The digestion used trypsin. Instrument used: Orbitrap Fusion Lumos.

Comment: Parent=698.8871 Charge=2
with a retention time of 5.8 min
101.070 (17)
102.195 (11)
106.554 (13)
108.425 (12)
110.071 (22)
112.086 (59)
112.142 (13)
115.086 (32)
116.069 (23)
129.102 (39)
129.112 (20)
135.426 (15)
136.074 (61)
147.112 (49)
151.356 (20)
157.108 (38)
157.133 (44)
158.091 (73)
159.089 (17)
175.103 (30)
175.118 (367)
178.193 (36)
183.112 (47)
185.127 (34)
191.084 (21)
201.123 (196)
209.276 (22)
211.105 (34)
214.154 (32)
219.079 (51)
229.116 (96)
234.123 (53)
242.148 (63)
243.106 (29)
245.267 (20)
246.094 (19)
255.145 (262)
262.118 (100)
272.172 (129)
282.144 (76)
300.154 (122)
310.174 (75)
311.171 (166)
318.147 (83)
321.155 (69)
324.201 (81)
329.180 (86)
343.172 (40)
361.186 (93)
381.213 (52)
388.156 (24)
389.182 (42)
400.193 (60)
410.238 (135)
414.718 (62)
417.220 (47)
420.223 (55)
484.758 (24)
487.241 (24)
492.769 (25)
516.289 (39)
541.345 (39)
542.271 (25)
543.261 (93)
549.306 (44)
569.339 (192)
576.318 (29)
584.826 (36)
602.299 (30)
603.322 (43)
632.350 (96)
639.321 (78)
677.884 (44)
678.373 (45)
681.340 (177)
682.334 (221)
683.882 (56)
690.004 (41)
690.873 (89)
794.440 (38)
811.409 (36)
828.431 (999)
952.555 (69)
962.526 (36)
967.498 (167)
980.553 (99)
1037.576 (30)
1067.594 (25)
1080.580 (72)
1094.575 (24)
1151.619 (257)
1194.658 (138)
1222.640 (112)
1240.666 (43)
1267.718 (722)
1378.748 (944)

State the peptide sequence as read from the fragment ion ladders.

The precursor, m/z 698.8871 with charge state 2+, has neutral mass 1395.760 Da.

y ions in order from the C-terminus, measured from water plus a proton (19.018):
y1 175.118: +156.100 = R
y? 417.220: +242.102 = a gap that fits N + Q (order open)
y? 516.289: +99.069 = V
y? 603.322: +87.033 = S
y? 828.431: +225.109 = a gap that fits P + Q (order open)
y? 1267.718: +439.287 = residues left unassigned
Intact peptide (MH+) less the final y ion: 129.05 = E

b series (read from the N-terminus; start 1.007, a proton):
b2 229.116: +228.109 = a gap that fits D + L/I, or E + V, or M + P (order open)
b3 300.154: +71.038 = A
b5 569.339: +269.185 = a gap that fits L/I + R (order open)
b7 794.440: +225.101 = a gap that fits P + Q (order open)
b9 980.553: +186.113 = a gap that fits S + V (order open)
b10 1037.576: +57.023 = G
b? 1151.619: +114.043 = possibly N, or G + G
b? 1222.640: +71.021 = A
Spacing between the final b ion and MH+ minus water: 156.12 = R

From b 229.116, y 1267.718 and the neutral mass: 99.06 = V

The steps fix EVA(269.185 Da)(225.101 Da)SVG(114.043 Da)AR, where a mass stands for residues that they leave open.

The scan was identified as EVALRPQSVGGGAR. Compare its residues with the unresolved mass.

Gap 269.185 -> LR (269.185)
Gap 225.101 -> PQ (225.111)
Gap 114.043 -> GG (114.043)
The whole peptide comes to 1395.758 Da, against 1395.760 measured.

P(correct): 0.99
Ion assignments:
101.070 Imm-Q
112.086 Imm-R-NH3
129.112 Imm-R
157.108 y1-H2O
157.133 internal AL-CO
158.091 y1-NH3
175.118 y1
185.127 internal AL
201.123 a2
211.105 b2-H2O
229.116 b2
243.106 internal GGGA
282.144 b3-H2O
300.154 b3
343.172 y4-NH3
400.193 y5-NH3
414.718 y9++
417.220 y5
492.769 y10++
516.289 y6
541.345 a5
549.306 y11++
569.339 b5
576.318 b12++
584.826 y12++
603.322 y7
794.440 b7
811.409 y9-NH3
828.431 y9
952.555 a9
962.526 b9-H2O
967.498 y10-NH3
980.553 b9
1037.576 b10
1080.580 y11-NH3
1094.575 b11
1151.619 b12
1194.658 a13
1222.640 b13
1267.718 y13